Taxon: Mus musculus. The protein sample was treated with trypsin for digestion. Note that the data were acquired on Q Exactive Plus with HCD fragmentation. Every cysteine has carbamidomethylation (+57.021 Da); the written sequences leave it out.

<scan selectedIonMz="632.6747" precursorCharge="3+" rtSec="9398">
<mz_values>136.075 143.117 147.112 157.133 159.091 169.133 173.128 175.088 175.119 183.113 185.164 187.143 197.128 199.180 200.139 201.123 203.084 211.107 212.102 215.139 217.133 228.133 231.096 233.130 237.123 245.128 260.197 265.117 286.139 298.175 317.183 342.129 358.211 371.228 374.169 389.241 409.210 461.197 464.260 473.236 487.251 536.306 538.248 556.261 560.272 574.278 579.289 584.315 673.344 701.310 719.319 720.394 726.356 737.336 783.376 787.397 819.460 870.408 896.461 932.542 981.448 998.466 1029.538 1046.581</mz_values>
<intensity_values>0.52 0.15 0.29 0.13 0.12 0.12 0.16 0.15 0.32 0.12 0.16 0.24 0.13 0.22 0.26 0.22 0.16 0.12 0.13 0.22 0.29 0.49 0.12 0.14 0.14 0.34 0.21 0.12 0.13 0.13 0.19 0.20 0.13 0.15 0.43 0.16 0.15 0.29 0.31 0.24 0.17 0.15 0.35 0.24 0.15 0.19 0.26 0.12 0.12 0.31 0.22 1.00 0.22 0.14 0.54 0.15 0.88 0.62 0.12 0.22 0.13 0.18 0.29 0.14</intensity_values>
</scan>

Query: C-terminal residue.
That is lysine (K).

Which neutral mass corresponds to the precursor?
By the relation M = (m/z − 1.00728) × 3, M is 1895.002 Da.

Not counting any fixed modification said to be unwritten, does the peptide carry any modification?
Modifications to report: none.

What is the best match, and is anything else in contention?
  EETLTYLNIVSPFELK (prob. 99%)

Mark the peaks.
mz,ion
136.08,immonium Y
147.11,y1
231.10,a2
260.20,y2
317.18,y5^2+
342.13,b3-H2O
371.23,y3-H2O
374.17,int. PFE
389.24,y3
487.25,int. PFEL
536.31,y4
556.26,b5-H2O
574.28,b5
719.32,b6-H2O
720.39,y6
737.34,b6
819.46,y7
932.54,y8
1046.58,y9